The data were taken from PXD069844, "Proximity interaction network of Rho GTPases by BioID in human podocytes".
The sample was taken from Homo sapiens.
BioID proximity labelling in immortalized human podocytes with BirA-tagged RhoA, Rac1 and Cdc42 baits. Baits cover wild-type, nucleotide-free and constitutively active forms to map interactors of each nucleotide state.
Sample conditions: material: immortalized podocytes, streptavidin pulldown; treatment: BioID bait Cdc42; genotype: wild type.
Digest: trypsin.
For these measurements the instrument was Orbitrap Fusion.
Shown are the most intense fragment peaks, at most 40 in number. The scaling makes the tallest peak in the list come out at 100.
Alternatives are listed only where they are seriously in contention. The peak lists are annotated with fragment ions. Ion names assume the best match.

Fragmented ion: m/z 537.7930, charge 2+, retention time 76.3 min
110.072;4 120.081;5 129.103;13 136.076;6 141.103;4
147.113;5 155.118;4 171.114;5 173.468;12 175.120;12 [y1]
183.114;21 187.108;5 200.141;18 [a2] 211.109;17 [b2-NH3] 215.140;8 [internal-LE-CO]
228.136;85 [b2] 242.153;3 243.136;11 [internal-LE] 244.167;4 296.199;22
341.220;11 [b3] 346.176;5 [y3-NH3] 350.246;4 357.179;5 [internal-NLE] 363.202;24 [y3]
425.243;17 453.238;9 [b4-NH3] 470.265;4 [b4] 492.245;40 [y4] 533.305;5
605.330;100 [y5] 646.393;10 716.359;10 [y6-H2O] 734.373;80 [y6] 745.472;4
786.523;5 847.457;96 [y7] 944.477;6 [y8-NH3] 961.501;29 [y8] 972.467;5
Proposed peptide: LNLELESTR - 99%
Chemical formula: C45H79N13O17; Precursor error: -0.2 ppm; Share of listed intensity explained: 78%; Bond coverage: 7 of 8; Species: Homo sapiens; Observed mass: 1073.571 Da